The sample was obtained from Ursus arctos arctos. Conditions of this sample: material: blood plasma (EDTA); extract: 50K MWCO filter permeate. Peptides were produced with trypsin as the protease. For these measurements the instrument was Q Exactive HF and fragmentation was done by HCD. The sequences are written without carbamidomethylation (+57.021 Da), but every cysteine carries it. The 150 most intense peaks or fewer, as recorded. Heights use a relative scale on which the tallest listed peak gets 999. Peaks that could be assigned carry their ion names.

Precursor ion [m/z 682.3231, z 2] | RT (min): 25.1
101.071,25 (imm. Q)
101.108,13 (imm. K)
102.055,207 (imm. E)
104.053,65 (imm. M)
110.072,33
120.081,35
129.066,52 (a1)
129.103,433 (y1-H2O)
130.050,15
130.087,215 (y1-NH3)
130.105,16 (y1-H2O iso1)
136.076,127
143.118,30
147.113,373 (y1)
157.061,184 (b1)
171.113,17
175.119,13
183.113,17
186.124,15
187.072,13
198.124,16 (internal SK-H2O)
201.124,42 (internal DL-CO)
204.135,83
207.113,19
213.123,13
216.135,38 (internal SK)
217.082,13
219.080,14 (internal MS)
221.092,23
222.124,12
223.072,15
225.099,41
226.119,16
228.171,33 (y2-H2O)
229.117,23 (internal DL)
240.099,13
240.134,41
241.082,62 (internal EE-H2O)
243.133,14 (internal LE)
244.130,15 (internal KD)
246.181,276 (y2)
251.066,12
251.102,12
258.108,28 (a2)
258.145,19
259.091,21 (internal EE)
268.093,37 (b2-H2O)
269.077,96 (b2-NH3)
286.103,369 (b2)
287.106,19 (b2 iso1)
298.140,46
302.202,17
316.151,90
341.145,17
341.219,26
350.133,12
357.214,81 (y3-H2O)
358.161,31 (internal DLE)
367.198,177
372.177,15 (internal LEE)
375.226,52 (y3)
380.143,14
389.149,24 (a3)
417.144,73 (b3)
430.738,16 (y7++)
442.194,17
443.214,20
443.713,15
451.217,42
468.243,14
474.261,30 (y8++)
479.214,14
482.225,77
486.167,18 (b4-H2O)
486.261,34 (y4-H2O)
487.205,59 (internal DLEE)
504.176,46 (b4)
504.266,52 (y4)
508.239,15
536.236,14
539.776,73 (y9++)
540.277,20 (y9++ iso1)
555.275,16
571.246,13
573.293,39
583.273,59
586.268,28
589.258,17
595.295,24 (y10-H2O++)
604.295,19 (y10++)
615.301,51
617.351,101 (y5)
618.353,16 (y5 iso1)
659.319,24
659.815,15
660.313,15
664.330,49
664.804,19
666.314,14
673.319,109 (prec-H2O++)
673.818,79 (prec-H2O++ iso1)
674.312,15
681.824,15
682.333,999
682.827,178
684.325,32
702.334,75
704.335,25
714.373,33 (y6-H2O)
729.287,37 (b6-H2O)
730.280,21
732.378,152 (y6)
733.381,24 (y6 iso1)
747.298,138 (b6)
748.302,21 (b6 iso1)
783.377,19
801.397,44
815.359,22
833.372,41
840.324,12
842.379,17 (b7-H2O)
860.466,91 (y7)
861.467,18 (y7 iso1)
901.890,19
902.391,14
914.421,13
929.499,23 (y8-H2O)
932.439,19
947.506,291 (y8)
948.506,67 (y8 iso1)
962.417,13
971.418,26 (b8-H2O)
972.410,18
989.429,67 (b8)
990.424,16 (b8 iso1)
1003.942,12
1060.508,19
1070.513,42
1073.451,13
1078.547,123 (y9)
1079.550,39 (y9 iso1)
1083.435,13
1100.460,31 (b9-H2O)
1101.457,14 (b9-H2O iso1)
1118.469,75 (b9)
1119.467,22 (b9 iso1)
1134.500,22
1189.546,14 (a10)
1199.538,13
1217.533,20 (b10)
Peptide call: [Formyl]-QEMSKDLEEVK, 90%
Modifications: formylation on the N-terminus; Chemical formula: C56H94N14O23S; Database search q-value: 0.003; Neutral mass: 1362.632 Da